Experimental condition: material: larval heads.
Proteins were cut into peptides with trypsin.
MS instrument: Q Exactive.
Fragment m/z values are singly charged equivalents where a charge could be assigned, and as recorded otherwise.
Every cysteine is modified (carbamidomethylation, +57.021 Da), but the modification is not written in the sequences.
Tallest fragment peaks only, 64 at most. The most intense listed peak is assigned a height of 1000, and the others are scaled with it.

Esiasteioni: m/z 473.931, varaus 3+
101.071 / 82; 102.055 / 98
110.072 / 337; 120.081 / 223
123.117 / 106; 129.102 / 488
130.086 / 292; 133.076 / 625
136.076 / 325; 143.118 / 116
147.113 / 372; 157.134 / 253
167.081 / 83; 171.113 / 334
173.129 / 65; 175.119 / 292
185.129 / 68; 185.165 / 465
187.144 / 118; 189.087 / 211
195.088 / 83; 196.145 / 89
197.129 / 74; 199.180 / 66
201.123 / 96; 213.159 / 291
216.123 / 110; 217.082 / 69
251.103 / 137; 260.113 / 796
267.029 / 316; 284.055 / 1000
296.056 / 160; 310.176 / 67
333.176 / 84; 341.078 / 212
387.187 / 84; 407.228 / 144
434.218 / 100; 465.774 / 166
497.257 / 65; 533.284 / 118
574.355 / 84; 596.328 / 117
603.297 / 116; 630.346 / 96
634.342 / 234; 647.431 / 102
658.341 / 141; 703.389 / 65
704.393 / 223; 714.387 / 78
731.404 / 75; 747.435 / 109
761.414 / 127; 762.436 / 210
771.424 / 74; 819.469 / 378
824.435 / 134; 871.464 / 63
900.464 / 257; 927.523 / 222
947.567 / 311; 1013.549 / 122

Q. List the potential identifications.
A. LGHNVHLELPYK
How sure: 0.99

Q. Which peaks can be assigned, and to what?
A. 129.102 = y1-H2O, 147.113 = y1, 110.072 = immonium H, 171.113 = b2, 136.076 = immonium Y, 130.086 = y1-NH3, 900.464 = b8, 762.436 = y6, 407.228 = y3, 658.341 = b6, 1013.549 = b9, 143.118 = a2, 102.055 = immonium E, 630.346 = a6, 771.424 = b7, 310.176 = y2

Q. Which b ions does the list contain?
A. b2, b6, b7, b8 and b9.

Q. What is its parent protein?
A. Titin isoform X1 (ttn.1, A0AC58GHJ4), residues 21920 to 21931.

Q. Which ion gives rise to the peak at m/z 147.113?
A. It is y1 at m/z 147.113: the last residue (K), charge 1+.